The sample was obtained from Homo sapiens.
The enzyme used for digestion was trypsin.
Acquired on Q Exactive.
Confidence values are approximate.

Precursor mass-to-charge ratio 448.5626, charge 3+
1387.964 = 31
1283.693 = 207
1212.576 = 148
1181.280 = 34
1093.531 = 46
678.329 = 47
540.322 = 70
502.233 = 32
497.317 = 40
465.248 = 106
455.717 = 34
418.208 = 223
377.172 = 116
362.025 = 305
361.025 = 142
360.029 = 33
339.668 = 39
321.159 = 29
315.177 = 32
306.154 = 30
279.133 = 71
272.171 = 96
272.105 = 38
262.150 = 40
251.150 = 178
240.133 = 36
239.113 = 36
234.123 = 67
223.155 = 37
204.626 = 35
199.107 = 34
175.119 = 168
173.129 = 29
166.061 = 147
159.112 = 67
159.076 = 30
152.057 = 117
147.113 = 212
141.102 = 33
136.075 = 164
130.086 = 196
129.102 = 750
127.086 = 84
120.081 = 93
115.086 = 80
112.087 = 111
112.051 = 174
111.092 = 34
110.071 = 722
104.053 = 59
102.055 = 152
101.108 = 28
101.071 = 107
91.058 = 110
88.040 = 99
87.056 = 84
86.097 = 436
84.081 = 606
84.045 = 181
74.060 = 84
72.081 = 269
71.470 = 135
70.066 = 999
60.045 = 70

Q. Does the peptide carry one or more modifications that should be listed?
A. Yes, propionamide on C10.

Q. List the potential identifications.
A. IHTGEKPYPC[Propionamide]K (confidence 0.95)

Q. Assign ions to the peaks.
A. {"70.066": "Imm-P", "74.060": "y1²⁺", "84.045": "Imm-E-H2O", "84.081": "Imm-K-NH3", "86.097": "Imm-L/I", "101.108": "Imm-K", "102.055": "Imm-E", "110.071": "Imm-H", "129.102": "y1-H2O", "130.086": "y1-NH3", "136.075": "Imm-Y", "147.113": "y1", "223.155": "a2", "251.150": "b2", "321.159": "y2", "339.668": "y5²⁺", "418.208": "y3", "678.329": "y5", "1093.531": "y9", "1212.576": "y10-H2O"}

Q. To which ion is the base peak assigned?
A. m/z 70.066: Imm-P, the immonium ion of proline.

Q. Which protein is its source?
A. DNA-binding protein REPIN1 (REPIN1, Q9BWE0), residues 285 to 295.

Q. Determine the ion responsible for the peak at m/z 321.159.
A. Assignment for m/z 321.159: y2, i.e. the last 2 residues (CK), charge 1+.